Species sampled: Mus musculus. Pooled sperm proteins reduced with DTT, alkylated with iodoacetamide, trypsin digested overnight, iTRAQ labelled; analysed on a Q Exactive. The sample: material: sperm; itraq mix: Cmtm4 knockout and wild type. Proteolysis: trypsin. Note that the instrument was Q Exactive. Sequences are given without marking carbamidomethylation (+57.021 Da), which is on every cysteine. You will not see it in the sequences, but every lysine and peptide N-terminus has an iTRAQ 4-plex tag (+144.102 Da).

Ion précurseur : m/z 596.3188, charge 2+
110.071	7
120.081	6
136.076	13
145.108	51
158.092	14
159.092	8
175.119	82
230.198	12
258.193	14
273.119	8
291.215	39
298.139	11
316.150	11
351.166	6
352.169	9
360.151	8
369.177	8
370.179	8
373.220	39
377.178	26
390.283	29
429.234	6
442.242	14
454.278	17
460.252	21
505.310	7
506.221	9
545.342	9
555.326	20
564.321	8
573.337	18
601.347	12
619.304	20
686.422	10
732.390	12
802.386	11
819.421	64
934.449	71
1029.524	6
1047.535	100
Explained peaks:
145.108 tag ion
158.092 y1-NH3+
175.119 y1+
230.198 a1+
258.193 b1+
273.119 y2-NH3+
298.139 int. DSL-H2O
316.150 int. DSL
360.151 y3-NH3+
373.220 b2+
377.178 y3+
429.234 int. DSLL
442.242 b3-H2O+
460.252 b3+
506.221 y4+
545.342 a4+
555.326 b4-H2O+
573.337 b4+
619.304 y5+
686.422 b5+
732.390 y6+
819.421 y7+
934.449 y8+
Possible peptides:
1. IDSLLESDR: 0.99
Modifications: only the fixed ones; Elemental formula: C47[13C]3H86N13[15N]O19; Calculated monoisotopic mass: 1190.6265 Da; Mass error: -2.9 ppm; Intensity explained: 65%; From protein: Clusterin (Clu, Q06890); Protein's organism: Mus musculus; Neutral mass: 1190.623 Da; Order not shown by the fragments: S7-D8